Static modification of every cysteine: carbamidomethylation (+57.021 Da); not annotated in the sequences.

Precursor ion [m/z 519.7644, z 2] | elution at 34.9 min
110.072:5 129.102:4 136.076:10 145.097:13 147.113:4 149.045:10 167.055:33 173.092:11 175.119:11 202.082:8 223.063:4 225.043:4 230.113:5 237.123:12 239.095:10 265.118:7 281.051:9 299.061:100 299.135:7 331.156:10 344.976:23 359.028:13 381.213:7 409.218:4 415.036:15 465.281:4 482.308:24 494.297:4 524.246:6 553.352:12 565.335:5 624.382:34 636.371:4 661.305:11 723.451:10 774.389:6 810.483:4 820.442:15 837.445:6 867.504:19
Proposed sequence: SNSNAAISFK, very likely
Modifications: none; Elemental formula: C44H71N13O16; Calculated mass: 1037.5142 Da; Error: +0.1 ppm; Intensity explained: 8%; Bond coverage: 6 of 9; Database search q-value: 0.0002; Protein match: Glia maturation factor beta (A0A0F7SMQ7); Position in protein: 1060-1069; Order not shown by the fragments: S1-N2, S3-N4, S8-F9
Assigned peaks:
129.102 y1-H2O+
147.113 y1+
202.082 b2+
381.213 y3+
494.297 y4+
565.335 y5+
636.371 y6+
837.445 y8+
Further peaks fit a co-eluting peptide: TAGSVAAPPLR (2+, m/z 520.30): b2+ 173.092, y1+ 175.119, b3+ 230.113, y4+ 482.308, y6+ 624.382, y7+ 723.451, y8+ 810.483, y9+ 867.504

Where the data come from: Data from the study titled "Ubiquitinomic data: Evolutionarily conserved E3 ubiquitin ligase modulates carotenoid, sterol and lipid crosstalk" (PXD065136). Species: Phaffia rhodozyma. Sample conditions: strain: CBS 6938; genotype: wild type; material: cells; time: 12 h culture; extract: K-ε-GG ubiquitin remnant peptide enrichment. The protease here was trypsin. Measured on Q Exactive HF-X (HCD).